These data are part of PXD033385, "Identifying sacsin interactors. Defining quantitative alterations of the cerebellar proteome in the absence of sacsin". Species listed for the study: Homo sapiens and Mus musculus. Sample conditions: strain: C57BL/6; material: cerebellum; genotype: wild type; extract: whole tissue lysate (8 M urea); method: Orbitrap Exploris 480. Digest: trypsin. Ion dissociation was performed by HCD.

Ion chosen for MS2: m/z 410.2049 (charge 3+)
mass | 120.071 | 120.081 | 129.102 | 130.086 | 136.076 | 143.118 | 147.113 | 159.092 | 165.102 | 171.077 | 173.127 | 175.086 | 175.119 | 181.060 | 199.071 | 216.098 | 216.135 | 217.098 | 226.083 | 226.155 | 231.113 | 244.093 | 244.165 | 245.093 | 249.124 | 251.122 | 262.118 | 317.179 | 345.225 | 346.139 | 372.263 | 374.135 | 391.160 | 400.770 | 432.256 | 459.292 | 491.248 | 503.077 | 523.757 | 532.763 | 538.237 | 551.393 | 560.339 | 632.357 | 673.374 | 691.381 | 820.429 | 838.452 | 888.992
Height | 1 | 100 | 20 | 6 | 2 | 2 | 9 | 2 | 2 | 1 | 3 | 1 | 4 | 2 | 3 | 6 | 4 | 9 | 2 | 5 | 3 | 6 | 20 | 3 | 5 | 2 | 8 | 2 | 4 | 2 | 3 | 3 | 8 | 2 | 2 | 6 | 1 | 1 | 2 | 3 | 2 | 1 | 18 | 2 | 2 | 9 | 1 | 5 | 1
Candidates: {"FNEFMTSKPK": "99%"}
Theoretical neutral mass: 1227.5958 Da
Mass error: -2.4 ppm
Backbone bonds with an ion: 8 of 9
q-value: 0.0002
Residues whose order the peaks leave open: F1-N2
Annotated peaks: immonium F (120.081); y2+ (244.165); y1-H2O+ (129.102); y5+ (560.339); y6+ (691.381); y1+ (147.113); b3+ (391.160); b2+ (262.118); internal NE-CO (216.098); internal NE (244.093); y4+ (459.292); y1-NH3+ (130.086); y2-H2O+ (226.155); y7+ (838.452); internal SK (216.135); b2-NH3+ (245.093); b3-NH3+ (374.135); y3+ (372.263); internal NE-H2O (226.083); y6-H2O+ (673.374); internal TSK (317.179)